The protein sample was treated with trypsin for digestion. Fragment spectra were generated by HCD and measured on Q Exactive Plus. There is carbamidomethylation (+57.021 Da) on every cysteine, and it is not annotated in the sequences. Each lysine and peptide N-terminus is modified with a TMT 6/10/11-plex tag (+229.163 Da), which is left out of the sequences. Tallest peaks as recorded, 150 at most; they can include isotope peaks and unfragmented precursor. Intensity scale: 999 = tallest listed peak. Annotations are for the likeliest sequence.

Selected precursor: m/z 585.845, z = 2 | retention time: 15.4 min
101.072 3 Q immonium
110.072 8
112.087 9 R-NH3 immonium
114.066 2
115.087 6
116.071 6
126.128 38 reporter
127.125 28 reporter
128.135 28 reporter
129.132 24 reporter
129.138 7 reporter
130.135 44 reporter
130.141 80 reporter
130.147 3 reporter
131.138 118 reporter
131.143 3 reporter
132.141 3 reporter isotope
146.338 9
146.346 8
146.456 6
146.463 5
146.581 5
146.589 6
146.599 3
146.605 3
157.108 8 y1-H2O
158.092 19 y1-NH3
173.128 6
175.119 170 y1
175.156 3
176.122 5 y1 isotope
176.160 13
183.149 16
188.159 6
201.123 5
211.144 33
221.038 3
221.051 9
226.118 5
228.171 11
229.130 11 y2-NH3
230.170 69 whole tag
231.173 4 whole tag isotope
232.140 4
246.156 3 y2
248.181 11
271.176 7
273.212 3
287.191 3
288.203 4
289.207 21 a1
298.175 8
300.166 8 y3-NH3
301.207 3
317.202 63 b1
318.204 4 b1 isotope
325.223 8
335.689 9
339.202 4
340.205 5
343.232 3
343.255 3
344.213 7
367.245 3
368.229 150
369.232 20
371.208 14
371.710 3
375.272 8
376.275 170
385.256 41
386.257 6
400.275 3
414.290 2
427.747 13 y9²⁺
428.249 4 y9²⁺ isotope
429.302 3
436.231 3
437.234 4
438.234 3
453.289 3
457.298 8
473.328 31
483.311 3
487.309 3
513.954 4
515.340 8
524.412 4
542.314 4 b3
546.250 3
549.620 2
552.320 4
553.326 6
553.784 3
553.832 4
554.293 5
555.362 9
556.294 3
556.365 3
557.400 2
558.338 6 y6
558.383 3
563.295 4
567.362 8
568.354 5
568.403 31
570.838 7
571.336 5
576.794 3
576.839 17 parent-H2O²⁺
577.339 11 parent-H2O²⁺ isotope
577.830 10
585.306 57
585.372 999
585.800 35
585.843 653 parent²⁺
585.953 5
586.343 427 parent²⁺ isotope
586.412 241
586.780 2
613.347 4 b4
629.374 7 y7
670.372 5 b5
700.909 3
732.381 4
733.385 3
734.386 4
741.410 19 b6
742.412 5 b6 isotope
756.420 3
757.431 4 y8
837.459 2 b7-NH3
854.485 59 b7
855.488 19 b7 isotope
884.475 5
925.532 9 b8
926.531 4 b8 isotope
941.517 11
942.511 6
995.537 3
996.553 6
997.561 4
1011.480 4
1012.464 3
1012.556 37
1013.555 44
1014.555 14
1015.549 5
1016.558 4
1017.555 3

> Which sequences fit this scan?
{"SPQAGALAAR": "99%"}

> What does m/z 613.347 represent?
Ion: b4. m/z: 613.347. Corresponds to the first 4 residues (SPQA), charge 1+.